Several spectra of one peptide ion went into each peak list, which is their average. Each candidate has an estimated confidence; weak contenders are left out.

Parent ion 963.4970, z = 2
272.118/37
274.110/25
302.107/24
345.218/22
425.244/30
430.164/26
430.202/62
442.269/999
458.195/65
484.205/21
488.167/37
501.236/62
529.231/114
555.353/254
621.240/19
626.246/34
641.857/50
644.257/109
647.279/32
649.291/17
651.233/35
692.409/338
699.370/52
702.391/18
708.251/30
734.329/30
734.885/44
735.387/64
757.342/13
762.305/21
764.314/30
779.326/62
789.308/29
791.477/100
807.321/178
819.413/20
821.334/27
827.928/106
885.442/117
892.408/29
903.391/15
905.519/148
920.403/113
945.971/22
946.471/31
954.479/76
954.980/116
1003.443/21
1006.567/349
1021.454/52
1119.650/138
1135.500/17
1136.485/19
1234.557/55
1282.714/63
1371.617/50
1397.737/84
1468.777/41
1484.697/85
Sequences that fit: {"GVDWADYITNVHIPGLR": "99%"}
PTMs: none | Elemental formula: C88H132N24O25 | Order not fixed by the main ion series: G1-V2, G15-R17
Identified fragments: 272.118: b3, 274.110: internal DW-CO, 302.107: internal DW, 345.218: y3, 425.244: y4-NH3, 430.202: a4, 442.269: y4, 458.195: b4, 488.167: internal DWAD, 501.236: a5, 529.231: b5, 555.353: y5, 626.246: b6-H2O, 641.857: y11 2+, 644.257: b6, 692.409: y6, 699.370: y12 2+, 734.329: b13-NH3 2+, 734.885: y13 2+, 735.387: y13 2+ isotope, 779.326: a7, 789.308: b7-H2O, 791.477: y7, 807.321: b7, 819.413: y14-NH3 2+, 827.928: y14 2+, 885.442: y15 2+, 892.408: a8, 905.519: y8, 920.403: b8, 954.479: parent-H2O 2+, 954.980: parent-NH3 2+, 1003.443: b9-H2O, 1006.567: y9, 1021.454: b9, 1119.650: y10, 1135.500: b10, 1136.485: b10 isotope, 1234.557: b11, 1282.714: y11, 1371.617: b12, 1397.737: y12, 1468.777: y13, 1484.697: b13

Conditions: The sample was obtained from Zea mays. The fragmentation method was CID.